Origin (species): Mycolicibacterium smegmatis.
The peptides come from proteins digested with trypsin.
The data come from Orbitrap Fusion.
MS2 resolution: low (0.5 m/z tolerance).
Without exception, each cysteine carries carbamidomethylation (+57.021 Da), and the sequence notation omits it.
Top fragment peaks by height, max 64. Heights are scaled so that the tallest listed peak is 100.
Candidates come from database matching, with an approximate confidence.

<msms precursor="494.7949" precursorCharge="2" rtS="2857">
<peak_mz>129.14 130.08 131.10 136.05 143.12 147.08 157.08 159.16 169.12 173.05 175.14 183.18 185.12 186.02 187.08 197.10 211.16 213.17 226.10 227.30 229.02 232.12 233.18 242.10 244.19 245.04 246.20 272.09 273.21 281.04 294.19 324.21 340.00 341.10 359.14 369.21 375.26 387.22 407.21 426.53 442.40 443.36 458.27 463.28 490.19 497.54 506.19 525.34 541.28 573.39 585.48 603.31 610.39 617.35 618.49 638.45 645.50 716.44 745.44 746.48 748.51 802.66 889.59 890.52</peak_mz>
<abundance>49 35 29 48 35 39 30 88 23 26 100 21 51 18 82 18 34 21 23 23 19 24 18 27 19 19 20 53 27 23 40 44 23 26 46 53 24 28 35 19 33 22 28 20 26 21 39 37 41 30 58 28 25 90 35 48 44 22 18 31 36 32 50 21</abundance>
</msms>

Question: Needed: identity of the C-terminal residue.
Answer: Lysine [K].

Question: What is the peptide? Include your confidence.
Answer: VSGQPLLFK, 99%

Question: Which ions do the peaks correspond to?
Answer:
y5	617.35
a2	159.16
b2	187.08
y8	889.59
y2	294.19
y1	147.08
y3	407.21
y5 isotope	618.49
b2-H2O	169.12
b3-H2O	226.10
y8 isotope	890.52
b3	244.19
y6	745.44

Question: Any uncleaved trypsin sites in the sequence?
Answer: There are none.